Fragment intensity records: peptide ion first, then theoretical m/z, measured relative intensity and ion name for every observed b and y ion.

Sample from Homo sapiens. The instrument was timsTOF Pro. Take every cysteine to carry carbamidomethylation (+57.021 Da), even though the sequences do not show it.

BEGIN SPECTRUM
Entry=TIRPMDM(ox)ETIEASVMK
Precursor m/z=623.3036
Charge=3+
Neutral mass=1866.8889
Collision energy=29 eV
546.247, 100% [b9++]
371.240, 86% [b3]
664.333, 84% [y6]
599.333, 80% [b5]
535.291, 79% [y5]
795.879, 74% [b14++]
464.254, 59% [y4]
714.360, 52% [b6]
777.417, 50% [y7]
1007.508, 50% [y9]
278.153, 48% [y2]
878.465, 47% [y8]
495.723, 44% [b8++]
990.438, 37% [b8]
END SPECTRUM

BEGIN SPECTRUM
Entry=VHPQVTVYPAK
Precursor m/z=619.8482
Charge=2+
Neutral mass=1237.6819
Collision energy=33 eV
1002.562, 100% [y9]
237.135, 84% [b2]
577.334, 74% [y5]
678.382, 69% [y6]
315.203, 64% [y3]
462.246, 61% [b4]
662.362, 55% [b6]
924.494, 55% [b8]
905.509, 53% [y8]
777.451, 51% [y7]
478.266, 44% [y4]
761.430, 40% [b7]
561.314, 36% [b5]
END SPECTRUM

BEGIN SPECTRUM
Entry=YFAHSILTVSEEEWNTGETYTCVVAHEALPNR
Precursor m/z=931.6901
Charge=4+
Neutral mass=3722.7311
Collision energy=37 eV
1016.481, 100% [y18++]
846.899, 98% [b14++]
933.483, 95% [b8]
719.351, 83% [b6]
908.936, 82% [y16++]
954.444, 81% [b16++]
753.859, 76% [b13++]
959.460, 75% [y17++]
570.336, 72% [y5]
1109.521, 68% [y19++]
1446.659, 64% [y25++]
836.437, 61% [y7]
880.425, 59% [y15++]
815.904, 58% [y14++]
689.338, 44% [b12++]
832.435, 43% [b7]
1105.611, 39% [y10]
1032.551, 38% [b9]
1006.543, 21% [y9]
END SPECTRUM

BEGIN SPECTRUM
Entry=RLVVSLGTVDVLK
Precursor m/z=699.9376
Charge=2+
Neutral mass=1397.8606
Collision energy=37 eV
668.445, 100% [b6]
826.515, 90% [b8]
1139.678, 87% [b11]
369.261, 68% [b3]
1030.614, 67% [y10]
468.329, 64% [b4]
1040.610, 64% [b10]
1252.762, 58% [b12]
925.583, 50% [b9]
END SPECTRUM

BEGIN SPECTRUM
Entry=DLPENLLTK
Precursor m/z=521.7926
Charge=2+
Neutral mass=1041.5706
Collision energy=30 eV
814.467, 100% [y7]
361.245, 66% [y3]
588.372, 59% [y5]
717.414, 50% [y6]
795.425, 28% [b7]
END SPECTRUM

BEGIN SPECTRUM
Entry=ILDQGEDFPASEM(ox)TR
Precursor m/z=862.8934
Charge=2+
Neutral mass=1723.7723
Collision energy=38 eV
807.367, 100% [y7]
527.282, 50% [b5]
639.277, 45% [y5]
771.352, 43% [b7]
656.325, 41% [b6]
918.420, 39% [b8]
1302.585, 39% [b12]
1069.462, 37% [y9]
954.435, 36% [y8]
1198.505, 28% [y10]
1255.526, 28% [y11]
710.314, 25% [y6]
1498.611, 19% [y13]
END SPECTRUM

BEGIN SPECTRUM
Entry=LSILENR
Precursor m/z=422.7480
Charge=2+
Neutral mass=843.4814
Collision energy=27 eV
731.405, 100% [y6]
644.373, 79% [y5]
531.289, 70% [y4]
418.204, 48% [y3]
289.162, 32% [y2]
END SPECTRUM

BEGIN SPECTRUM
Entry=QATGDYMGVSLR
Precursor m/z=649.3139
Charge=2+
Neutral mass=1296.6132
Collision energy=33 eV
531.325, 100% [y5]
662.365, 92% [y6]
375.235, 86% [y3]
997.477, 74% [y9]
825.429, 46% [y7]
1169.562, 40% [y11]
END SPECTRUM

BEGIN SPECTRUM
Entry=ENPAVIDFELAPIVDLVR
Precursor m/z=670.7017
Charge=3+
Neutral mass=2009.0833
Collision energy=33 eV
511.251, 100% [b5]
811.504, 92% [y7]
886.430, 56% [b8]
714.451, 54% [y6]
502.298, 53% [y4]
624.335, 40% [b6]
1015.473, 36% [b9]
995.625, 33% [y9]
601.367, 32% [y5]
739.362, 28% [b7]
1128.557, 27% [b10]
882.541, 9% [y8]
1199.594, 4% [b11]
END SPECTRUM

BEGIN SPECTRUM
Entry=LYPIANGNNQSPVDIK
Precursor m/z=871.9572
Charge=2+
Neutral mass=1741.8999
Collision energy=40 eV
571.345, 100% [y5]
1256.623, 71% [y12]
375.224, 58% [y3]
786.436, 45% [y7]
558.329, 44% [b5]
1185.586, 43% [y11]
1071.543, 39% [y10]
474.292, 32% [y4]
374.207, 29% [b3]
900.479, 29% [y8]
487.292, 27% [b4]
1014.521, 25% [y9]
260.197, 22% [y2]
277.155, 21% [b2]
1269.622, 19% [b12]
1368.691, 18% [b13]
957.479, 18% [b9]
1369.707, 18% [y13]
1596.802, 17% [b15]
1466.760, 16% [y14]
843.436, 15% [b8]
1085.537, 15% [b10]
729.393, 14% [b7]
1172.569, 13% [b11]
658.377, 12% [y6]
672.372, 11% [b6]
END SPECTRUM

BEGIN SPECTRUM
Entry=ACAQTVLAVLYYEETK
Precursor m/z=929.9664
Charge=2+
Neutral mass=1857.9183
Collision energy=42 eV
532.218, 100% [b5]
506.246, 95% [y4]
832.372, 85% [y6]
914.476, 84% [b9]
303.112, 83% [b3]
1115.562, 82% [y9]
431.171, 78% [b4]
1353.687, 75% [b12]
1044.525, 68% [y8]
631.287, 67% [b6]
744.371, 61% [b7]
815.408, 60% [b8]
945.456, 58% [y7]
1027.560, 52% [b10]
669.309, 47% [y5]
1327.714, 45% [y11]
1228.646, 36% [y10]
END SPECTRUM

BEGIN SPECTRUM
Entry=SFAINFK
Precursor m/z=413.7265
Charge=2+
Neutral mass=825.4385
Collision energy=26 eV
592.345, 100% [y5]
408.224, 50% [y3]
521.308, 26% [y4]
294.181, 17% [y2]
306.145, 6% [b3]
419.229, 6% [b4]
235.108, 5% [b2]
533.272, 4% [b5]
739.414, 4% [y6]
END SPECTRUM

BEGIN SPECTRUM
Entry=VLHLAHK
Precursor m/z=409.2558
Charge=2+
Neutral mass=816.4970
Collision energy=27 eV
534.340, 100% [b5]
463.303, 99% [b4]
468.293, 84% [y4]
355.209, 81% [y3]
605.352, 80% [y5]
718.436, 69% [y6]
350.219, 60% [b3]
END SPECTRUM

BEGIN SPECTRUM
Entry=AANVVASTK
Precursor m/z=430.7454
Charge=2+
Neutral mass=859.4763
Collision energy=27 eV
248.160, 100% [y2]
718.409, 53% [y7]
406.230, 46% [y4]
789.446, 45% [y8]
505.298, 41% [y5]
604.366, 40% [y6]
335.193, 36% [y3]
END SPECTRUM